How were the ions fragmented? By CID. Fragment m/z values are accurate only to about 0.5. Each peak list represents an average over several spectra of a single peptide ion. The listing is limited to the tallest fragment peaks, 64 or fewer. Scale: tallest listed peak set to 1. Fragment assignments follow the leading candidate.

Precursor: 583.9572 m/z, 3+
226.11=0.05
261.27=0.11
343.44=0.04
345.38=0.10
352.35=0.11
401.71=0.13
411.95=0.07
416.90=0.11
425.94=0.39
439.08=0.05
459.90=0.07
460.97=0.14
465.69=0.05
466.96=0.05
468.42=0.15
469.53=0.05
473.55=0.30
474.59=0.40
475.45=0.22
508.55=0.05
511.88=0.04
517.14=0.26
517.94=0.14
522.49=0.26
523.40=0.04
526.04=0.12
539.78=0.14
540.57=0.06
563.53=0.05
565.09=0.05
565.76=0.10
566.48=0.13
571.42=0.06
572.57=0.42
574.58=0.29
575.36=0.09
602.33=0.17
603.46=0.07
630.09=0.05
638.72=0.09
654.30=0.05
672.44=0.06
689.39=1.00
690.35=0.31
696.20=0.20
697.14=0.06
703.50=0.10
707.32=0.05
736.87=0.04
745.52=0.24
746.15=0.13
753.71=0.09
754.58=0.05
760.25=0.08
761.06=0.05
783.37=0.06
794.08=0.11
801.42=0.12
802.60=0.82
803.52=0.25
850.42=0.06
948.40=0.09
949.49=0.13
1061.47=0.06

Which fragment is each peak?
y2 +NK at 261.27, y5 +QNV at 602.33, y6 +S at 689.39, y6^2 at 345.38, y8 +FI at 949.49, b5 at 654.30, b6 +F at 801.42, b7 +F at 948.40, b7^2 at 474.59, b8 +I at 1061.47, b10^2 +SQ at 638.72, b12^2 +NV at 745.52, y6-17 at 672.44, b6-98 at 703.50, b6-18 at 783.37, b6-98^2 at 352.35, b7-98 at 850.42, b7-98^2 at 425.94, b8-18^2 at 522.49, b9-98^2 at 526.04, b13-98^2 at 753.71, b11^2 or b12-98^2 at 696.20, b13^2 or y7 at 802.60, y5 13C at 603.46, y6 13C at 690.35

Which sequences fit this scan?
KKS(+79.97)ETFFISQNVNK (high, 95%) / KKSET(+79.97)FFISQNVNK (very low, 5%)
The fragments leave the site open.

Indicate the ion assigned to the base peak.
You are looking at y6 at m/z 689.39, which corresponds to the last 6 residues (SQNVNK), charge 1+.

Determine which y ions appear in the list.
y2, y5, y6 and y8.